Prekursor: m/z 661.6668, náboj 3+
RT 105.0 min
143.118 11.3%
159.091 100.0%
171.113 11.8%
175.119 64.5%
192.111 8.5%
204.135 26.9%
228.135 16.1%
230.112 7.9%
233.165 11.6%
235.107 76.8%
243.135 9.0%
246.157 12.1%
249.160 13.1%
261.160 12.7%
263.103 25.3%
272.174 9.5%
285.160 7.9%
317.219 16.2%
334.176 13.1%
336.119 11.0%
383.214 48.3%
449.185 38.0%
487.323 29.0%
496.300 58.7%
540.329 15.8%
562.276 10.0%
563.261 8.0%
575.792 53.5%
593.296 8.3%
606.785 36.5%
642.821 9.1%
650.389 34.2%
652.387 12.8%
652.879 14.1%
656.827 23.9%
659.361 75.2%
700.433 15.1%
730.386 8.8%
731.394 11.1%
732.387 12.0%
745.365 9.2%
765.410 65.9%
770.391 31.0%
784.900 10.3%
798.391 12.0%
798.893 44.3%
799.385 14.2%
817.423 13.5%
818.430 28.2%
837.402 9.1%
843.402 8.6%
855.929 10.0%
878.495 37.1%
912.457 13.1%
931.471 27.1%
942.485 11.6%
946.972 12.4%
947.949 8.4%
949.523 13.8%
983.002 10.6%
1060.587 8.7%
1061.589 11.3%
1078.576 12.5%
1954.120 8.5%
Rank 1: DFWLNTQEALDYGLLGK
Est. probability: 99%
Modifications: none
Theoretical neutral mass: 1981.9785 Da
Cleavages seen: 11 of 16
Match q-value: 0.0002
Organism: Paracoccus denitrificans
Measured neutral mass: 1981.979 Da
Residues whose order the peaks leave open: D1-F2, N5-Q7, G13-L14, G16-K17
What each peak is: 159.09 immonium W; 235.11 a2+; 765.41 y7+; 383.21 y7++; 449.19 b3+; 878.50 y8+; 650.39 y6+; 487.32 y5+; 204.14 y2+; 263.10 b2+; 317.22 y3+; 949.52 y9+; 334.18 internal-YGL; 1078.58 y10+; 1061.59 y10-H2O+ iso1; 336.12 internal-DYG; 562.28 b4+; 1060.59 y10-H2O+

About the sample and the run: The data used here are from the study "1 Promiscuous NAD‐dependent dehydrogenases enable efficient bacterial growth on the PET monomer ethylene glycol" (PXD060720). The sample was taken from Paracoccus denitrificans SD1. Conditions of this sample: material: cells. Peptides were generated by digestion with trypsin. MS2 spectra: HCD, acquired on Orbitrap Exploris 480.